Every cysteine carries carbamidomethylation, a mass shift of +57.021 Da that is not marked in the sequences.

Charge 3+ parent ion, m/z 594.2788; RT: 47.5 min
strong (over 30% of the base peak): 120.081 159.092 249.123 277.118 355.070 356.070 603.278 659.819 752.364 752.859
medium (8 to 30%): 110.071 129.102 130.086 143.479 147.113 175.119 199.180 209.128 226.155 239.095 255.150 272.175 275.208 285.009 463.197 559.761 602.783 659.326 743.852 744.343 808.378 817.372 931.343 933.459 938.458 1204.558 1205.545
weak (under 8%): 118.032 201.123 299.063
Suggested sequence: FEWLSDEEAHFN(deam)KK (very likely)
Modifications: deamidation on N12 | Formula: C82H113N19O26 | Calculated mass: 1779.8104 Da | Error: +2.3 ppm | Backbone bonds with an ion: 7 of 13 | Protein's organism: Caenorhabditis elegans
Assigned peaks: 147.113 [y1 +K]; 275.208 [y2 +K]; 559.761 [y9^2+]; 1205.545 [y10 +S]; 603.278 [y10^2+]; 659.819 [y11^2+ +L]; 752.859 [y12^2+ +W]; 817.372 [y13^2+ +E]; 277.118 [b2 +FE]; 463.197 [b3 +W]; 129.102 [y1-H2O]; 130.086 [y1-NH3]; 743.852 [y12-H2O^2+]; 744.343 [y12-NH3^2+]; 808.378 [y13-H2O^2+]; 249.123 [a2]; 201.123 [int LS]; 110.071 [Imm-H]; 120.081 [Imm-F]; 159.092 [Imm-W]

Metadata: Origin (species): Caenorhabditis elegans. The sample: treatment: BS3 cross-linking; dose: 0.5 mM BS3; extract: in-gel trypsin digest of cross-linked bands. Digestion: trypsin. Measurements were performed with Orbitrap Ascend as the instrument.